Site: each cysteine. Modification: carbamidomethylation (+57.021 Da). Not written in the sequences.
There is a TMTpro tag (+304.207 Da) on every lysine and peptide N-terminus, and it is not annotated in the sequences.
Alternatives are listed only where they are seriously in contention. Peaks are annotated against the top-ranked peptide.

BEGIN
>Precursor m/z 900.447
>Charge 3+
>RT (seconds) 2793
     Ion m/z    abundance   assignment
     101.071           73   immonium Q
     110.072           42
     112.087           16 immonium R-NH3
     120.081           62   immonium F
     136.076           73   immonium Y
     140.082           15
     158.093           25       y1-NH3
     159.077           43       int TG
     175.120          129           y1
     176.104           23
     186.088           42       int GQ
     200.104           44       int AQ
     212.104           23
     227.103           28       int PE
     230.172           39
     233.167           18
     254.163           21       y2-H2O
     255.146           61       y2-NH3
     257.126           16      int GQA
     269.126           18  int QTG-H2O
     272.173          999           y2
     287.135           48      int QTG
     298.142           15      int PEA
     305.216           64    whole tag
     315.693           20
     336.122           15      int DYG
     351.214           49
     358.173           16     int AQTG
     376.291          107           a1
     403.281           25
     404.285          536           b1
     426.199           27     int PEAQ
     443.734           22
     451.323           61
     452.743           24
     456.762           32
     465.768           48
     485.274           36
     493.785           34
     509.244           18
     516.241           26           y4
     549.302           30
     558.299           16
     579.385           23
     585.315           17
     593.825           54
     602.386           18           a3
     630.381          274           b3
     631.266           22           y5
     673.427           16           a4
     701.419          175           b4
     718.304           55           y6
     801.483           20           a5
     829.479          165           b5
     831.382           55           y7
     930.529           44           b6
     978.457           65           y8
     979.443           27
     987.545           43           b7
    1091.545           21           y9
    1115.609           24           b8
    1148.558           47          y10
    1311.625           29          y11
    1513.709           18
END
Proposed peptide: VPEAQTGQASDYGLFLSDEDPR
Estimated confidence: 99%
Mods: only the fixed ones
Molecular formula: C111[13C]7H180N28[15N]2O42
Calculated mass: 2698.3047 Da
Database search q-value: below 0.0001

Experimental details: Origin (species): Mus musculus. Experimental condition: material: medial prefrontal cortex. Enzyme: trypsin. Acquired on Orbitrap Fusion Lumos.